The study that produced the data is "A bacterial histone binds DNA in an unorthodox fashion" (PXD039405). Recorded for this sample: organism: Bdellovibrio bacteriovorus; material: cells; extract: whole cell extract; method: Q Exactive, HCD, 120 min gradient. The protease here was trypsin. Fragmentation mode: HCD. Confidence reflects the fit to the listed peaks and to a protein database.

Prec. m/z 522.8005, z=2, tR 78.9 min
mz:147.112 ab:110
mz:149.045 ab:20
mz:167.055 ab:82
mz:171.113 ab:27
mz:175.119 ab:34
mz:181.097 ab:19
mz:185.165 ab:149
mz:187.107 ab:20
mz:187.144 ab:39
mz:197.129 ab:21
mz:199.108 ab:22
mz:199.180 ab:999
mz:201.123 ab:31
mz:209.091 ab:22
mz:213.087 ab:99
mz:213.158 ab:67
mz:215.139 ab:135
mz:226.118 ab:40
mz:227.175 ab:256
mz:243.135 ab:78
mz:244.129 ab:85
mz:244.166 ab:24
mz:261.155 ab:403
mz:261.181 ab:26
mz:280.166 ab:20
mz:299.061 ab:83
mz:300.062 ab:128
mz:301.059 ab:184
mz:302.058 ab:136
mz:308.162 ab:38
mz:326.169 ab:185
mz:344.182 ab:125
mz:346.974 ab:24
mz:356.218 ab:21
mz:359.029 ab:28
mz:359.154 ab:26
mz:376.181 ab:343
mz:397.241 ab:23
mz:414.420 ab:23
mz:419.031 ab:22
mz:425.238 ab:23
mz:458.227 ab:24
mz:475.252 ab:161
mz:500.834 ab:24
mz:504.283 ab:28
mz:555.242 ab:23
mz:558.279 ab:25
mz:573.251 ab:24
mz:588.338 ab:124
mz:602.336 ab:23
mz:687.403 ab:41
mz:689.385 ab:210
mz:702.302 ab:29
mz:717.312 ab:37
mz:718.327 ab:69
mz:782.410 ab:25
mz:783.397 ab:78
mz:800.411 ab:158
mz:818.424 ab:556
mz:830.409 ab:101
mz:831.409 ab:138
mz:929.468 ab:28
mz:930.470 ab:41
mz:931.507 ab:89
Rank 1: LIETLVDNK, 99%
Modified residues: none
Theoretical neutral mass: 1043.5863 Da
Mass error: +0.2 ppm
Matched intensity: 69%
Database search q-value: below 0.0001
Order not fixed by the main ion series: none
Peaks accounted for: y1 147.112; y2 261.155; y3 376.181; y4 475.252; y5 588.338; y6 689.385; y7 818.424; y8 931.507; b2 227.175; b3 356.218; y2-NH3 244.129; y3-NH3 359.154; y4-NH3 458.227; y7-H2O 800.411; a2 199.180; internal LV-CO 185.165; internal TL-CO 187.144; internal TL-H2O 197.129; internal LV 213.158; internal TL 215.139; internal IE 243.135; internal IET-H2O 326.169; internal IET 344.182